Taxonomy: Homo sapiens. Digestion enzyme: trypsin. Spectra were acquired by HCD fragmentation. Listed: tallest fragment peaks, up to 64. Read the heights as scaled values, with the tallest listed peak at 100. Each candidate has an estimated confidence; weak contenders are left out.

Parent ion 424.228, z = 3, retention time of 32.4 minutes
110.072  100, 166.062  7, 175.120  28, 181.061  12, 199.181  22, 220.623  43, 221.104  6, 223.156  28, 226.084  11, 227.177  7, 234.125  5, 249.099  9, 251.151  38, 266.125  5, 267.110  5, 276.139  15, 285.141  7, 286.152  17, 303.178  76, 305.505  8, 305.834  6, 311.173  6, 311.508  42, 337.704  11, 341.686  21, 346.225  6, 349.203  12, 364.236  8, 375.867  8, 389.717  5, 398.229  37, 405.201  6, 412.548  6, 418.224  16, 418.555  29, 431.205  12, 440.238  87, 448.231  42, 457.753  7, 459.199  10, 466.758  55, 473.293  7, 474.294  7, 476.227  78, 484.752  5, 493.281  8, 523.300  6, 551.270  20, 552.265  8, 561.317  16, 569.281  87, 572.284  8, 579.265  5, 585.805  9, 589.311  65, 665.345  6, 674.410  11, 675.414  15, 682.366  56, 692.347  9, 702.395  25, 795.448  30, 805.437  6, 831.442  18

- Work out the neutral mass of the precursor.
  1269.662 Da, obtained as 3 × (m/z − 1.00728).

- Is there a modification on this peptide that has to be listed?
  Yes. Mods: cyclisation to pyroglutamate on the N-terminus.

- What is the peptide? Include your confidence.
  [Gln->pyro-Glu]-QNLHLIEHQR
Confidence in the match: confident, 99%
Alternative assignments: n/a

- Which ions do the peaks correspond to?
  110.072 (immonium H), 175.120 (y(1)), 199.181 (LI-CO internal), 220.623 (y(3)++), 223.156 (LH-CO internal), 226.084 (b(2)), 227.177 (LI internal), 249.099 (EH-H2O internal), 251.151 (LH internal), 266.125 (HQ internal), 267.110 (EH internal), 276.139 (y(4)-H2O++), 285.141 (y(4)++), 286.152 (y(2)-NH3), 303.178 (y(2)), 311.173 (a(3)), 311.508 (y(7)+++), 341.686 (y(5)++), 349.203 (y(8)+++), 364.236 (LHL internal), 389.717 (y(6)-NH3++), 398.229 (y(6)++), 418.224 (prec-H2O+++), 418.555 (prec-NH3+++), 440.238 (y(3)), 448.231 (a(4)), 457.753 (y(7)-H2O++), 459.199 (b(4)-NH3), 466.758 (y(7)++), 476.227 (b(4)), 484.752 (b(8)++), 493.281 (HLIE internal), 523.300 (y(8)++), 551.270 (y(4)-H2O), 561.317 (a(5)), 569.281 (y(4)), 572.284 (b(5)-NH3), 589.311 (b(5)), 665.345 (y(5)-NH3), 682.366 (y(5)), 702.395 (b(6)), 795.448 (y(6)), 831.442 (b(7))